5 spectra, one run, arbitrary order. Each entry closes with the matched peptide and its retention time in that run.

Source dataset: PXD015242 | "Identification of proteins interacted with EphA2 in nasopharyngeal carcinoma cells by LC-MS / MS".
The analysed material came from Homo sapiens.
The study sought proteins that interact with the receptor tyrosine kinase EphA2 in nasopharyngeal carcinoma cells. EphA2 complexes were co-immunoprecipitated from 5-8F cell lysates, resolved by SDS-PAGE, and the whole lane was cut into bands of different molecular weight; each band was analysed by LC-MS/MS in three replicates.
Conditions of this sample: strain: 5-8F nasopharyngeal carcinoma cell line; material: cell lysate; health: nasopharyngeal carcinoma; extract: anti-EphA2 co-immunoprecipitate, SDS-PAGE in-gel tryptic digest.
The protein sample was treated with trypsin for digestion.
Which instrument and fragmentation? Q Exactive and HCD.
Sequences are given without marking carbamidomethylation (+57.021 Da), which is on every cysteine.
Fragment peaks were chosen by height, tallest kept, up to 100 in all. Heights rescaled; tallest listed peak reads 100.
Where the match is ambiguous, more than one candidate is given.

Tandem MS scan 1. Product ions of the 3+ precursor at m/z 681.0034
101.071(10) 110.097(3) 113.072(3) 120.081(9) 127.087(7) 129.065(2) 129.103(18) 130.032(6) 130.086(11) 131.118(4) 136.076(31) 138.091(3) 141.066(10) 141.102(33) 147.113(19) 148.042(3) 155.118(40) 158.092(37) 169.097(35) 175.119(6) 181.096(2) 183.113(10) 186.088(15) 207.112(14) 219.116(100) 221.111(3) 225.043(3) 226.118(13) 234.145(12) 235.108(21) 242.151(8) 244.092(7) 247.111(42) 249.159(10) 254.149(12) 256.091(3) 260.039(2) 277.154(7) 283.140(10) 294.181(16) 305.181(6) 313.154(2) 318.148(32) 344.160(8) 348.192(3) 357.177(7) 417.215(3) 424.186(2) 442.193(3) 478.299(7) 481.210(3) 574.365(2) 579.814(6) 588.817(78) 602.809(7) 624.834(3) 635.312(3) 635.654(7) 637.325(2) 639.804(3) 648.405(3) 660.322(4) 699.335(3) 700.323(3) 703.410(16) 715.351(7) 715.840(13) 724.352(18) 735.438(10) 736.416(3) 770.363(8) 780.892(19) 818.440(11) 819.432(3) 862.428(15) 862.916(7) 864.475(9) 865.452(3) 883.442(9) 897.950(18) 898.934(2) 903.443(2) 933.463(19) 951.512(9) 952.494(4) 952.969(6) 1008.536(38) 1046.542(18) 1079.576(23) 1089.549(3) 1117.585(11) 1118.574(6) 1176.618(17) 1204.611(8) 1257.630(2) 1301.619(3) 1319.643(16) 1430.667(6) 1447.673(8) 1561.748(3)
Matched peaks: immonium Q at 101.071, y1-H2O+ at 129.103, y1-NH3+ at 130.086, immonium Y at 136.076, y1+ at 147.113, b2-CH4SO+ at 183.113, internal AY-CO at 207.112, a2+ at 219.116, y2+ at 234.145, internal AY at 235.108, internal LQ at 242.151, internal QD at 244.092, b2+ at 247.111, internal YL-CO at 249.159, b3-CH4SO+ at 254.149, internal YL at 277.154, y3+ at 305.181, b3+ at 318.148, internal AYL at 348.192, internal LQD at 357.177, b4-CH4SO+ at 417.215, b4+ at 481.210, y5+ at 574.365, y11++ at 602.809, y12++ at 660.322, y6+ at 703.410, y13-H2O++ at 715.351, y13-NH3++ at 715.840, y13++ at 724.352, y14++ at 780.892, y7+ at 818.440, y15++ at 862.428, y16++ at 897.950, y8+ at 933.463, y9+ at 1046.542, y10+ at 1117.585, y11+ at 1204.611, y12-H2O+ at 1301.619, y12+ at 1319.643, y13-NH3+ at 1430.667
Proposed peptide: M[Oxidation]VAYLQDSALDDERLASK
Probability correct: 99%
Other candidates: nothing close
Elution time: 28.6 minutes

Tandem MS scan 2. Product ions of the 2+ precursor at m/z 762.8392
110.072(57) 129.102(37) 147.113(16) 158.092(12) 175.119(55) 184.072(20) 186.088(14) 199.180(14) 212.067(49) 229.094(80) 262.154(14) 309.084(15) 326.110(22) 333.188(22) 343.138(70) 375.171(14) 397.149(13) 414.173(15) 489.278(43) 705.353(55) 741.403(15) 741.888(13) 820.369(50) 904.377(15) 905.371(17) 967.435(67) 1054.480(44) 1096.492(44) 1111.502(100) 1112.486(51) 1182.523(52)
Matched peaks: y1-NH3+ at 158.092, y1+ at 175.119, internal NA at 186.088, b2-NH3+ at 212.067, b2+ at 229.094, y2+ at 262.154, b3-NH3+ at 326.110, y3+ at 333.188, b3+ at 343.138, b4-NH3+ at 397.149, b4+ at 414.173, y5+ at 489.278, y7+ at 705.353, y10+ at 1054.480, y11+ at 1111.502
Proposed peptide: NNNAGSFDSEGVASR
Probability correct: 99%
Other candidates: nothing close
Elution time: 17.7 minutes

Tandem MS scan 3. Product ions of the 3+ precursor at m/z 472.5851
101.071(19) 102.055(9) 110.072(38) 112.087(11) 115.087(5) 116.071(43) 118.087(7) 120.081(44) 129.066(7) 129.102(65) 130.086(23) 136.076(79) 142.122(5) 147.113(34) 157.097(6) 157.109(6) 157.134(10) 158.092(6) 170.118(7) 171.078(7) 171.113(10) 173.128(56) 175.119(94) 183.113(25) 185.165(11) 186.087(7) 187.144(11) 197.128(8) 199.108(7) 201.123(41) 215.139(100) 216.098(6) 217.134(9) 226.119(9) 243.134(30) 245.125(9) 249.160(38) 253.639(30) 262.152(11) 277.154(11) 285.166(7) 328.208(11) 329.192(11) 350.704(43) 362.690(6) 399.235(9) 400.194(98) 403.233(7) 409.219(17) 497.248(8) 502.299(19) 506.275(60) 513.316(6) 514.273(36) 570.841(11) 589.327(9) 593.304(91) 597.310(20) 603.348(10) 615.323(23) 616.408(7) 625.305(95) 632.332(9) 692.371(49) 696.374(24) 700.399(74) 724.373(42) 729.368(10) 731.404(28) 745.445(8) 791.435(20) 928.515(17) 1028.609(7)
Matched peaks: immonium Q at 101.071, immonium R-NH3 at 112.087, immonium F at 120.081, y1-H2O+ at 157.109, y1-NH3+ at 158.092, y1+ at 175.119, y2-NH3+ at 245.125, y4++ at 253.639, y2+ at 262.152, b2+ at 285.166, b6++ at 362.690, b3+ at 400.194, y3+ at 409.219, b4+ at 497.248, y4+ at 506.275, y5+ at 593.304, a5+ at 597.310, b5+ at 625.305, y6+ at 692.371, a6+ at 696.374, b6+ at 724.373, y7+ at 791.435
Proposed peptide: RQDPQVVSPFSR
Probability correct: 99%
Other candidates: nothing close
Elution time: 21.0 minutes

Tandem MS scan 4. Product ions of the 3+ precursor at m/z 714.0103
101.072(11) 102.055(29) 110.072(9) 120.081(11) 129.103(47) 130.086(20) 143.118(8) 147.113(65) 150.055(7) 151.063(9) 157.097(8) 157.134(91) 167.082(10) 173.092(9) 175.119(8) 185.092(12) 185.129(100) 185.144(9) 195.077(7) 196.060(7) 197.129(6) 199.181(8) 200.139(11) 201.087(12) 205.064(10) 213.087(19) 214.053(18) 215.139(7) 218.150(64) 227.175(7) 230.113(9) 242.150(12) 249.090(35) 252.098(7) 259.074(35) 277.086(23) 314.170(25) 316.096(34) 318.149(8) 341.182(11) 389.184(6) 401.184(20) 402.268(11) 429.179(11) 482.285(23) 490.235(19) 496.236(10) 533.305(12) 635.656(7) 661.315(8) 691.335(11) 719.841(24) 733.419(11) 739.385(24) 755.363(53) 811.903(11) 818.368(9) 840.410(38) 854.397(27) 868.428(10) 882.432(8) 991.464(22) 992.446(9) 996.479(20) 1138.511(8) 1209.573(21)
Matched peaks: immonium Q at 101.072, immonium E at 102.055, immonium H at 110.072, immonium F at 120.081, y1-H2O+ at 129.103, y1-NH3+ at 130.086, y1+ at 147.113, a2+ at 157.134, internal AT at 173.092, b2+ at 185.129, y2-H2O+ at 200.139, internal AE at 201.087, internal M[Oxidation]G at 205.064, y2+ at 218.150, internal TQ at 230.113, internal GLA at 242.150, internal EM[Oxidation]-CO at 249.090, internal EM[Oxidation]-H2O at 259.074, internal EM[Oxidation] at 277.086, b3+ at 314.170, internal M[Oxidation]GL at 318.149, internal M[Oxidation]GLA at 389.184, y4+ at 402.268, y8++ at 496.236, y6+ at 691.335, y12++ at 719.841, y13++ at 755.363, y14++ at 811.903, y15++ at 840.410, y7+ at 854.397, y8+ at 991.464, y10+ at 1209.573
Proposed peptide: LAEM[Oxidation]GLATQAFHYCEAIAK
Probability correct: 99%
Other candidates: nothing close
Elution time: 33.0 minutes

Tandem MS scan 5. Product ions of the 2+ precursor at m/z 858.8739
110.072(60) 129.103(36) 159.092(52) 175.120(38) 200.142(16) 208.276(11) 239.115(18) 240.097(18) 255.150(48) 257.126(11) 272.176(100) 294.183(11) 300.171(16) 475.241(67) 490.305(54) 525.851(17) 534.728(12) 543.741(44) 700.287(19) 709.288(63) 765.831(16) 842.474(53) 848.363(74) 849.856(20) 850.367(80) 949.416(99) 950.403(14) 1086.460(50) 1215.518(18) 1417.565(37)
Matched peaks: immonium H at 110.072, immonium W at 159.092, y1+ at 175.120, internal HT at 239.115, a2+ at 272.176, b2+ at 300.171, y3+ at 475.241, y9-H2O++ at 534.728, y9++ at 543.741, y12-H2O++ at 700.287, y12++ at 709.288, y13++ at 765.831, y7+ at 848.363, parent-H2O++ at 849.856, parent-NH3++ at 850.367, y8+ at 949.416, y9+ at 1086.460, y10+ at 1215.518, y12+ at 1417.565
Proposed peptide: WLSDEHTGNSDNWR
Probability correct: 99%
Other candidates: nothing close
Elution time: 23.1 minutes